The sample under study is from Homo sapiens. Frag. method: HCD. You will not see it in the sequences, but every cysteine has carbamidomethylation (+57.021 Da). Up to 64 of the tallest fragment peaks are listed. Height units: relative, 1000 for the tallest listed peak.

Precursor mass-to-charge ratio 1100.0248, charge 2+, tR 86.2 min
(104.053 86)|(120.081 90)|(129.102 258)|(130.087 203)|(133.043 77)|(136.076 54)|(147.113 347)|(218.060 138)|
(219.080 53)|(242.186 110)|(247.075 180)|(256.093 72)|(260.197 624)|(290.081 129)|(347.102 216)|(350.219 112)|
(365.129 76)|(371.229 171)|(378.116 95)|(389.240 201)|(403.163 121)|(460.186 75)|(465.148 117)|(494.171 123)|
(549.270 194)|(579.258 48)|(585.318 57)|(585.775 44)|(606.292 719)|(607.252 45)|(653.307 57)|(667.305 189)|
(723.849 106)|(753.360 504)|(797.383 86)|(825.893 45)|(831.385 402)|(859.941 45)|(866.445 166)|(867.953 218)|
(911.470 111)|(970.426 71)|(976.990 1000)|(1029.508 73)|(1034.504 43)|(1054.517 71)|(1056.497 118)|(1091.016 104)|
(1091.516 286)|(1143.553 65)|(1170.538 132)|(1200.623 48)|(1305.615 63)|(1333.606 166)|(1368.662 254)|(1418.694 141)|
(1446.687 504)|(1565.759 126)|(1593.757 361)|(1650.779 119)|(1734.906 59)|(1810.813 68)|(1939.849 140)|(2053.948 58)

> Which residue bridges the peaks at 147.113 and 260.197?
Peak-to-peak difference 113.084; matches leucine or isoleucine (L/I), residue mass 113.084.

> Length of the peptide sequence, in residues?
Peptide length = 18 residues.

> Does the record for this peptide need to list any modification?
Modifications to report: none.

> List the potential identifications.
MDMSPLRPQNYLFGCELK
Match probability: 0.99

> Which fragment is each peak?
| m/z | ion |
|---|---|
| 147.113 | y(1) |
| 260.197 | y(2) |
| 389.240 | y(3) |
| 549.270 | y(4) |
| 606.292 | y(5) |
| 753.360 | y(6) |
| 866.445 | y(7) |
| 1029.508 | y(8) |
| 1143.553 | y(9) |
| 1368.662 | y(11) |
| 1734.906 | y(14) |
| 867.953 | y(14)(2+) |
| 911.470 | y(15)(2+) |
| 976.990 | y(16)(2+) |
| 1034.504 | y(17)(2+) |
| 247.075 | b(2) |
| 378.116 | b(3) |
| 465.148 | b(4) |
| 831.385 | b(7) |
| 1056.497 | b(9) |
| 1170.538 | b(10) |
| 585.775 | b(10)(2+) |
| 1333.606 | b(11) |
| 667.305 | b(11)(2+) |
| 1446.687 | b(12) |
| 723.849 | b(12)(2+) |
| 1593.757 | b(13) |
| 797.383 | b(13)(2+) |
| 1650.779 | b(14) |
| 825.893 | b(14)(2+) |
| 1810.813 | b(15) |
| 1939.849 | b(16) |
| 970.426 | b(16)(2+) |
| 129.102 | y(1)-18 |
| 130.087 | y(1)-17 |
| 242.186 | y(2)-18 |
| 371.229 | y(3)-18 |
| 219.080 | a(2) |
| 1305.615 | a(11) |
| 1418.694 | a(12) |
| 1565.759 | a(13) |
| 1091.016 | precursor-18(2+) |
| 1091.516 | precursor-17(2+) |
| 218.060 | int GC |
| 290.081 | int CE |
| 347.102 | int GCE |
| 365.129 | int FGC |
| 403.163 | int CEL |
| 460.186 | int GCEL |
| 494.171 | int FGCE |
| 104.053 | immonium M |
| 120.081 | immonium F |
| 133.043 | immonium C(cam) |
| 136.076 | immonium Y |

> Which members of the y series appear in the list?
y1, y2, y3, y4, y5, y6, y7, y8, y9, y11, y14, y15, y16 and y17.